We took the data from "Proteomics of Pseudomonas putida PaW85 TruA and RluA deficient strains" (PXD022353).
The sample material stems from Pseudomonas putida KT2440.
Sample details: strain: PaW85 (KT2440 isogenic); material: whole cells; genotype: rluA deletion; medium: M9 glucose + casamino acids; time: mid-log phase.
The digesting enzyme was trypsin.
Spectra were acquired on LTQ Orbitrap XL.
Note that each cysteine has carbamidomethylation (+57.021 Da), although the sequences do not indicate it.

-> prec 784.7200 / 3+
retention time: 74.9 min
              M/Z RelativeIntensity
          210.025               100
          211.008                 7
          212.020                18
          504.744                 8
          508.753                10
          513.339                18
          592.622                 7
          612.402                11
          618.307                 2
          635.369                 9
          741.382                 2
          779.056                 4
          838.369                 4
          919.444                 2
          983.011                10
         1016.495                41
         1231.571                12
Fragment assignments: 919.444 is y8, 1016.495 is y9 +P, 508.753 is y9(2+), 983.011 is y17(2+), 504.744 is b9(2+), 618.307 is b11(2+) +LN
Best match: SDNANLKQHLNTPSEEGQTLR (very likely)
PTMs: none; Theoretical neutral mass: 2351.1466 Da; Mass error: -3.6 ppm; Intensity explained: 27%; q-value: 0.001; Precursor neutral mass: 2351.138 Da; Peptide ends: one end was not made by the enzyme